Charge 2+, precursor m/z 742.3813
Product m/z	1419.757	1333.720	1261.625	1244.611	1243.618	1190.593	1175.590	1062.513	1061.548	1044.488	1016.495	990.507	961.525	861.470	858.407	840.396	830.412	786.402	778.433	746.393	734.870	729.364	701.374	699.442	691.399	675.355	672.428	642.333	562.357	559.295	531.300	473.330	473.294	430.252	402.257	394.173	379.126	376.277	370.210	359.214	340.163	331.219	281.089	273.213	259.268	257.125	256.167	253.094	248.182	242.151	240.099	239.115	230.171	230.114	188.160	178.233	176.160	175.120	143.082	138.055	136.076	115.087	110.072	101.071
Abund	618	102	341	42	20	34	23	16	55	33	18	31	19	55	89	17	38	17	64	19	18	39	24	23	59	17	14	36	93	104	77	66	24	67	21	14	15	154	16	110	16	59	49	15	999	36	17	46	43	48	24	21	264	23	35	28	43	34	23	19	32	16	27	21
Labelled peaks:
230.171	cleaved tag
376.277	y1
359.214	b1
559.295	b3
562.357	y2
858.407	b6-CH4SO
531.300	a3
430.252	b2
778.433	y4
691.399	y3
331.219	a1
1061.548	y7-CH4SO
861.470	y5-CH4SO
729.364	b5-CH4SO
642.333	b4-CH4SO
1044.488	b7-CH4SO
990.507	y6-CH4SO
402.257	a2
Sequence: (+229.16)-EAEM(+15.99)SEWK(+229.16) (confidence 99%)
Elemental formula: C59[13C]8H104N12[15N]2O21S; Matched intensity: 31%; Bond coverage: 7 of 7; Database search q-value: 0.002; Measured neutral mass: 1482.748 Da

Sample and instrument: The material is from Bacillus subtilis PY79. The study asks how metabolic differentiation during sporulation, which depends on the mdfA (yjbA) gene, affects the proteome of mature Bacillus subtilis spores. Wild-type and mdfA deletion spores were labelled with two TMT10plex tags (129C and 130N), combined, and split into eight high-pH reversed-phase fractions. The sample: strain: PY79; material: mature spores; extract: high pH reversed-phase peptide fraction; fraction: 1. The sample was digested using trypsin. Instrument = Orbitrap Fusion.